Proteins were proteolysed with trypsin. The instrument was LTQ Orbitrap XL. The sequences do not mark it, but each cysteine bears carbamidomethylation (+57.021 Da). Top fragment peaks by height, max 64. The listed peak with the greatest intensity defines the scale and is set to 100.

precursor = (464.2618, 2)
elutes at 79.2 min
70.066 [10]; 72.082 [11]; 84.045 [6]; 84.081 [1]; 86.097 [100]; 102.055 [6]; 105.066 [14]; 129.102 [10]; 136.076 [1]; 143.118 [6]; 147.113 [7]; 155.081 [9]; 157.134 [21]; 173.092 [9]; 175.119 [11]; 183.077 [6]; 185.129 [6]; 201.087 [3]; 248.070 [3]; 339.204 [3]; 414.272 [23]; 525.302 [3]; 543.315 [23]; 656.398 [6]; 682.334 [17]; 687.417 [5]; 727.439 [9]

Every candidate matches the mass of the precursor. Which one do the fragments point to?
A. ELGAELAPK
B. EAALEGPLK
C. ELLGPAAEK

B
Matching b and y ions: 1 for A, 6 for B and 1 for C.

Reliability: 99%
Peak identities:
| m/z | ion |
|---|---|
| 70.066 | imm. P |
| 84.045 | imm. E-H2O |
| 84.081 | imm. K-NH3 |
| 86.097 | imm. L/I |
| 102.055 | a1+ |
| 129.102 | y1-H2O+ |
| 147.113 | y1+ |
| 155.081 | internal GP |
| 157.134 | internal AL-CO |
| 173.092 | a2+ |
| 183.077 | b2-H2O+ |
| 185.129 | internal AL |
| 201.087 | b2+ |
| 414.272 | y4+ |
| 525.302 | y5-H2O+ |
| 543.315 | y5+ |
| 656.398 | y6+ |
| 727.439 | y7+ |